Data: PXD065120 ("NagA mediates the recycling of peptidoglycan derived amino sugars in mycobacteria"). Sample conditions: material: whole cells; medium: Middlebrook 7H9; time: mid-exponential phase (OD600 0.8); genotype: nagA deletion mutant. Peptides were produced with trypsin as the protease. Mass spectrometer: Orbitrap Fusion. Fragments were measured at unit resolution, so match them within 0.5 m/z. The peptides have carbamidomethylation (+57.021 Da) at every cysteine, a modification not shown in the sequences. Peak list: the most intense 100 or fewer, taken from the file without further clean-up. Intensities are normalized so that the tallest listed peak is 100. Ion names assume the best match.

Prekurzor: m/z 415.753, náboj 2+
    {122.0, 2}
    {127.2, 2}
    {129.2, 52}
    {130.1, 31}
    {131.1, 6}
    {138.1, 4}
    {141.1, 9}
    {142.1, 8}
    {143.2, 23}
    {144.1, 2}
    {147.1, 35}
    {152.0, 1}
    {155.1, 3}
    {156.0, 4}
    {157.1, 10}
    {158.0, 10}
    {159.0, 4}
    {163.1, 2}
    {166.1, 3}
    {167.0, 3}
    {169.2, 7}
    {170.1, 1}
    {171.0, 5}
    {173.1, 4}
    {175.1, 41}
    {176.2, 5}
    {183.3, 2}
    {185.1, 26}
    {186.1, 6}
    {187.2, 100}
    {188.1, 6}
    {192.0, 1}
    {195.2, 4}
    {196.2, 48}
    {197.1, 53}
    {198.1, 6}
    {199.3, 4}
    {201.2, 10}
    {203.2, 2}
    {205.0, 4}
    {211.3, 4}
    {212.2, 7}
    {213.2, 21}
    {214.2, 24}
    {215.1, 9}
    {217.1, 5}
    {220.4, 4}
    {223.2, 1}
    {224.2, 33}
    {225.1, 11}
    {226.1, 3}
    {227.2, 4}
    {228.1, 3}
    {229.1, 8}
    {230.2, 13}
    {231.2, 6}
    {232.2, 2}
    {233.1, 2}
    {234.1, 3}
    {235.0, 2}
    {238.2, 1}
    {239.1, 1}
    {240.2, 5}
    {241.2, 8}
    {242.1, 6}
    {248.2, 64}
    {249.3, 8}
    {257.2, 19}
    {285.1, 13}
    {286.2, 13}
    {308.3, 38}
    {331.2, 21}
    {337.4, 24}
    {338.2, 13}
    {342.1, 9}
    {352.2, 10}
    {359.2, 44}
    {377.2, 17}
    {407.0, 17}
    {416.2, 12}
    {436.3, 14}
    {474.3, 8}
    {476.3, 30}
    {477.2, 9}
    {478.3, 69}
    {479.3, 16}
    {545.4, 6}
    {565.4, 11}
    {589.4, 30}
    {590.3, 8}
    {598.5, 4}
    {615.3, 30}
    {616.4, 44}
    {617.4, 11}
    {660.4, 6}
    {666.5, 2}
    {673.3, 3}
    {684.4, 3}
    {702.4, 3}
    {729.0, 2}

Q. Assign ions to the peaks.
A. 147.1 y1 +K, 248.2 y2 +T, 377.2 y3 +E, 476.3 y4 +V, 589.4 y5 +L, 702.4 y6 +L, 129.2 y1-H2O, 230.2 y2-H2O, 224.2 b2-H2O, 436.3 b4-H2O, 565.4 b5-H2O, 214.2 a2, 407.0 precursor-H2O^2, 477.2 y4 iso1, 590.3 y5 iso1

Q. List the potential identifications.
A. QLLVETK
Conf.: 99%

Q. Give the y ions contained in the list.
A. y1, y2, y3, y4, y5 and y6.

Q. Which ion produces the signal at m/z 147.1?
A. m/z: 147.1 | Ion: y1 | Description: the last residue (K), charge 1+